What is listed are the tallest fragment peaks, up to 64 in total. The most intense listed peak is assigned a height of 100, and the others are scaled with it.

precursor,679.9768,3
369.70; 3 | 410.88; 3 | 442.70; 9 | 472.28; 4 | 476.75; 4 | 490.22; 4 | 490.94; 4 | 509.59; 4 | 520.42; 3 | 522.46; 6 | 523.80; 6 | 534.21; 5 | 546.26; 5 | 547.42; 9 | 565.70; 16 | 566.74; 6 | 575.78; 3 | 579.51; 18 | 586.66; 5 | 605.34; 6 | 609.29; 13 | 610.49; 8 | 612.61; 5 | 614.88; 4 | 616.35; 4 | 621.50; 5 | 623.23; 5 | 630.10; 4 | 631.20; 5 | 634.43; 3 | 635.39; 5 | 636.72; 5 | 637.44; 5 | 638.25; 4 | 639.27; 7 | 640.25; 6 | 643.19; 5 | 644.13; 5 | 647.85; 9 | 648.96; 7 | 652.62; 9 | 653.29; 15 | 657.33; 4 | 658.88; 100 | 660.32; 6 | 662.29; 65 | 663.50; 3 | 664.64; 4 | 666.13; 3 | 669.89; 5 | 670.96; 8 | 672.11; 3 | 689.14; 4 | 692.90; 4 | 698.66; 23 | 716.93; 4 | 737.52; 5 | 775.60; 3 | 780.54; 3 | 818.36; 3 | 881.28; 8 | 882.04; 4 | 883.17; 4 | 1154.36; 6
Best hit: no confident match
Measured neutral mass: 2036.909 Da

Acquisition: Species sampled: Saccharomyces cerevisiae. Sample details: run type: fraction series; method: TMT 2-plex, multinotch SPS-MS3, Orbitrap Fusion; fraction: super-fraction 4. Fragment masses are of low resolution, good to about 0.5 m/z.